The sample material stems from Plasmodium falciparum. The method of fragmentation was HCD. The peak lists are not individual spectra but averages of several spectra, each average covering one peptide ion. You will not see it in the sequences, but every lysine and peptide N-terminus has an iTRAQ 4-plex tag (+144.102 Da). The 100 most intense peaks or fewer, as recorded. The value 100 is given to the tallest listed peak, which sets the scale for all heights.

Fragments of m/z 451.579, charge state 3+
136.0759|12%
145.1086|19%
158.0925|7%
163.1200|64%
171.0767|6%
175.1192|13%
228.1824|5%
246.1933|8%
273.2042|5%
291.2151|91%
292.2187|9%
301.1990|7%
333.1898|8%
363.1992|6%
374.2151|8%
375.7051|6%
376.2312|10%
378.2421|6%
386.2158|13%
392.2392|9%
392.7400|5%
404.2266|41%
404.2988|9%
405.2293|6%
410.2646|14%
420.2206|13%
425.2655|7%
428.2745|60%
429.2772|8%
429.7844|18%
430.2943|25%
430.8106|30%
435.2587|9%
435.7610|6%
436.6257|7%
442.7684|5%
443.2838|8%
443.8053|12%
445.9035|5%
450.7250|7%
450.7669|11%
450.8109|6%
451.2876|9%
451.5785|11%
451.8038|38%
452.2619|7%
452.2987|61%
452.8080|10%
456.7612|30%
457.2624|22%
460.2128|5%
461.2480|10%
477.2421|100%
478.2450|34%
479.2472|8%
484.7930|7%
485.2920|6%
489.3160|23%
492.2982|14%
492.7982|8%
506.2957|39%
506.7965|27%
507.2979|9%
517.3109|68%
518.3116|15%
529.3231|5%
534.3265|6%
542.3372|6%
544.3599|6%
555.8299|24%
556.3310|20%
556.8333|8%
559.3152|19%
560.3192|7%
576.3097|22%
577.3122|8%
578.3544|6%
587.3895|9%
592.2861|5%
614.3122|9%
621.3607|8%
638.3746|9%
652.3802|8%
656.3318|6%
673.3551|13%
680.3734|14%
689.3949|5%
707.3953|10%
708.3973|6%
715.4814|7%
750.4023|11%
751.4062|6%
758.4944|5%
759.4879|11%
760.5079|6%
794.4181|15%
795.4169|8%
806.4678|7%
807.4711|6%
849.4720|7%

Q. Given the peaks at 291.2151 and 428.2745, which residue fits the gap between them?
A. The observed gap, 137.0594, agrees with the residue mass of histidine (H), 137.0589.

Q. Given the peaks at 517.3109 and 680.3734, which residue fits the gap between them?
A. The interval measures 163.0625 and matches tyrosine (Y), residue mass 163.0633.

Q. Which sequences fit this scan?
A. TSALYNMHK [confident, 99%]

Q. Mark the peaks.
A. 136.0759 (immonium Y), 145.1086 (intact tag), 273.2042 (y1-H2O), 291.2151 (y1), 292.2187 (y1 M+1), 333.1898 (b2), 376.2312 (a3), 386.2158 (b3-H2O), 404.2266 (b3), 405.2293 (b3 M+1), 410.2646 (y2-H2O), 428.2745 (y2), 429.2772 (y2 M+1), 445.9035 (precursor-NH3+++), 451.5785 (precursor+++), 489.3160 (a4), 517.3109 (b4), 518.3116 (b4 M+1), 559.3152 (y3), 560.3192 (y3 M+1), 652.3802 (a5), 656.3318 (y4-NH3), 673.3551 (y4), 680.3734 (b5), 794.4181 (b6), 795.4169 (b6 M+1)

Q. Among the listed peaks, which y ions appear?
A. y1, y2, y3 and y4.